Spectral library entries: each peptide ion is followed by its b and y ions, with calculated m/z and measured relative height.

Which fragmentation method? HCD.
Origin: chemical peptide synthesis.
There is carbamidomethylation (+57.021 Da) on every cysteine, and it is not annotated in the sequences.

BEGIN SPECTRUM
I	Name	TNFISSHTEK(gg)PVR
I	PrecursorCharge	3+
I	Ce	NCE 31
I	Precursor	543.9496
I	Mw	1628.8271
175.119/6 <y1>
216.098/50 <b2>
363.166/13 <b3>
371.240/14 <y3>
490.767/25 <y7(2+)>
534.283/17 <y8(2+)>
577.799/100 <y9(2+)>
613.378/10 <y4>
634.341/54 <y10(2+)>
707.875/78 <y11(2+)>
742.421/11 <y5>
764.897/11 <y12(2+)>
843.468/22 <y6>
980.527/4 <y7>
1067.559/2 <y8>
1154.591/6 <y9>
END SPECTRUM

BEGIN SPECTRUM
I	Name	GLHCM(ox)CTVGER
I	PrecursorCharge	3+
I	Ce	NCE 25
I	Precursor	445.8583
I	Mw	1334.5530
171.113/2 <b2>
175.119/12 <y1>
230.629/4 <y4(2+)>
304.162/3 <y2>
308.123/6 <b5(2+)>
308.172/4 <b3>
361.183/100 <y3>
388.138/6 <b6(2+)>
438.662/11 <b7(2+)>
460.251/84 <y4>
468.202/3 <b4>
514.702/2 <y8(2+)>
561.299/23 <y5>
583.231/4 <y9(2+)>
615.238/12 <b5>
721.330/6 <y6>
775.268/5 <b6>
876.316/9 <b7>
END SPECTRUM

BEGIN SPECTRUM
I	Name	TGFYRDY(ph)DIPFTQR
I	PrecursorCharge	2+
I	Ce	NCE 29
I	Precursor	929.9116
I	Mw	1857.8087
175.119/21 <y1>
303.178/3 <y2>
404.225/9 <y3>
625.309/11 <b5>
648.346/74 <y5>
695.811/6 <y10(2+)>
740.336/15 <b6>
761.430/100 <y6>
777.343/5 <y11(2+)>
850.877/10 <y12(2+)>
879.388/4 <y13(2+)>
1098.393/99 <b8>
1119.487/6 <y8>
1211.477/47 <b9>
1234.514/9 <y9>
END SPECTRUM

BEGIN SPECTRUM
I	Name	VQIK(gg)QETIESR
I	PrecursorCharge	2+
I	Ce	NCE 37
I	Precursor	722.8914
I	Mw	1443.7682
175.119/14 <y1>
228.134/81 <b2>
262.151/47 <y2>
341.218/5 <b3>
391.194/17 <y3>
504.278/12 <y4>
552.786/6 <y8(2+)>
605.325/35 <y5>
635.836/2 <b10(2+)>
673.357/2 <y10(2+)>
734.368/52 <y6>
862.427/100 <y7>
1104.564/77 <y8>
1217.648/66 <y9>
1345.707/2 <y10>
END SPECTRUM

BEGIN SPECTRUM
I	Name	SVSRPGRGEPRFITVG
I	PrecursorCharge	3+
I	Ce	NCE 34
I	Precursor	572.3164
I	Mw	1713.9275
175.108/40 <y2>
187.108/40 <b2>
370.712/40 <b7(2+)>
430.241/20 <b4>
463.744/100 <b9(2+)>
566.317/80 <y10(2+)>
643.354/80 <y12(2+)>
789.462/60 <y7>
END SPECTRUM

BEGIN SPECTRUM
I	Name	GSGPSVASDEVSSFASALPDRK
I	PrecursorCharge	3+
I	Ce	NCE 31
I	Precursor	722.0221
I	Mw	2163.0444
145.061/3 <b2>
147.113/11 <y1>
202.082/4 <b3>
258.150/5 <y4(2+)>
299.135/6 <b4>
303.214/29 <y2>
314.692/4 <y5(2+)>
386.167/5 <b5>
393.727/4 <y7(2+)>
418.241/3 <y3>
429.246/6 <y8(2+)>
485.235/9 <b6>
502.780/5 <y9(2+)>
515.294/100 <y4>
546.296/4 <y10(2+)>
556.273/3 <b7>
589.812/8 <y11(2+)>
628.378/33 <y5>
639.346/6 <y12(2+)>
643.305/4 <b8>
699.415/27 <y6>
703.867/10 <y13(2+)>
761.381/10 <y14(2+)>
786.447/60 <y7>
804.897/37 <y15(2+)>
840.415/82 <y16(2+)>
857.484/46 <y8>
887.374/3 <b10>
889.950/23 <y17(2+)>
933.466/25 <y18(2+)>
981.992/3 <y19(2+)>
986.443/2 <b11>
1004.552/18 <y9>
1010.503/5 <y20(2+)>
1091.584/19 <y10>
1178.616/33 <y11>
1277.685/8 <y12>
END SPECTRUM

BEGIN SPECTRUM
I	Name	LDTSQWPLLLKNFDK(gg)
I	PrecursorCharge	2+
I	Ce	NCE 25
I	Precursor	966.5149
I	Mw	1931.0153
229.118/2 <b2>
261.156/13 <y1>
330.166/5 <b3>
376.183/9 <y2>
417.198/3 <b4>
523.251/5 <y3>
545.257/14 <b5>
637.294/7 <y4>
694.390/3 <y10(2+)>
731.336/28 <b6>
765.389/20 <y5>
801.936/5 <y12(2+)>
828.389/2 <b7>
852.459/10 <y13(2+)>
878.473/19 <y6>
909.973/12 <y14(2+)>
991.557/12 <y7>
1054.557/8 <b9>
1104.641/4 <y8>
1167.641/5 <b10>
1201.694/100 <y9>
1387.773/23 <y10>
1556.847/5 <b13>
1671.874/7 <b14>
END SPECTRUM

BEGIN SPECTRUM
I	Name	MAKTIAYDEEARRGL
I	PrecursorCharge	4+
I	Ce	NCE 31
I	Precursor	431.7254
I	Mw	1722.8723
132.102/1 <y1>
203.085/3 <b2>
286.685/12 <y5(2+)>
331.180/2 <b3>
345.224/1 <y3>
351.206/6 <y6(2+)>
370.184/3 <y9(3+)>
415.728/37 <y7(2+)>
432.228/9 <b4>
473.241/62 <y8(2+)>
507.939/4 <y13(3+)>
531.618/3 <y14(3+)>
545.312/4 <b5>
554.773/100 <y9(2+)>
590.291/77 <y10(2+)>
616.349/5 <b6>
646.833/19 <y11(2+)>
697.357/49 <y12(2+)>
END SPECTRUM

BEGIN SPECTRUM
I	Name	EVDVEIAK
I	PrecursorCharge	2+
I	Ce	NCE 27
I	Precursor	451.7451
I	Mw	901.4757
147.113/14 <y1>
218.150/42 <y2>
229.118/12 <b2>
280.176/2 <y5(2+)>
331.234/28 <y3>
337.690/7 <y6(2+)>
344.145/16 <b3>
387.224/3 <y7(2+)>
460.277/94 <y4>
559.345/27 <y5>
674.372/100 <y6>
773.440/3 <y7>
END SPECTRUM

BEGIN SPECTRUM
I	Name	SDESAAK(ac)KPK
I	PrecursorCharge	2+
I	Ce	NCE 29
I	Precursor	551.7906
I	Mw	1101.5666
147.113/16 <y1>
203.066/89 <b2>
244.166/50 <y2>
307.205/2 <y5(2+)>
332.109/43 <b3>
342.724/9 <y6(2+)>
372.261/27 <y3>
386.240/27 <y7(2+)>
419.141/15 <b4>
450.761/84 <y8(2+)>
490.178/8 <b5>
508.275/28 <y9(2+)>
561.215/7 <b6>
613.403/73 <y5>
684.440/74 <y6>
731.321/12 <b7>
771.472/100 <y7>
900.515/39 <y8>
END SPECTRUM

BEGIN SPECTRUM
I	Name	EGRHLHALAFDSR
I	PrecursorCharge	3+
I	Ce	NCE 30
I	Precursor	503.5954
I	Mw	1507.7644
175.119/6 <y1>
262.151/100 <y2>
297.161/3 <b5(2+)>
365.691/61 <b6(2+)>
377.178/4 <y3>
401.209/66 <b7(2+)>
457.751/24 <b8(2+)>
458.735/13 <y8(2+)>
480.231/11 <b4>
493.270/23 <b9(2+)>
524.246/15 <y4>
566.804/1 <b10(2+)>
593.315/29 <b5>
595.283/51 <y5>
624.318/35 <b11(2+)>
690.368/1 <y12(2+)>
708.367/49 <y6>
730.374/11 <b6>
779.405/54 <y7>
801.411/4 <b7>
916.464/3 <y8>
END SPECTRUM

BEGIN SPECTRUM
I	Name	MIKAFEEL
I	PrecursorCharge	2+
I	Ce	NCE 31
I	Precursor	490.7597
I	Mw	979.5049
132.102/100 <y1>
245.132/18 <b2>
261.145/6 <y2>
360.691/4 <b6(2+)>
444.264/23 <b4>
537.255/6 <y4>
591.332/11 <b5>
720.375/28 <b6>
736.388/74 <y6>
849.472/30 <y7>
END SPECTRUM

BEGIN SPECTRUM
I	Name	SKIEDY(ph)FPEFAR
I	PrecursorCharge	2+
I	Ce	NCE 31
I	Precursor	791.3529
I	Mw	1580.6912
175.119/16 <y1>
216.134/100 <b2>
246.156/11 <y2>
329.218/56 <b3>
393.224/28 <y3>
458.261/17 <b4>
522.267/6 <y4>
573.288/20 <b5>
619.320/72 <y5>
627.247/4 <y9(2+)>
683.789/6 <y10(2+)>
747.837/17 <y11(2+)>
766.388/40 <y6>
816.318/6 <b6>
963.386/12 <b7>
1009.418/56 <y7>
1124.445/74 <y8>
1189.481/5 <b9>
1253.487/45 <y9>
1366.572/82 <y10>
1407.587/2 <b11>
END SPECTRUM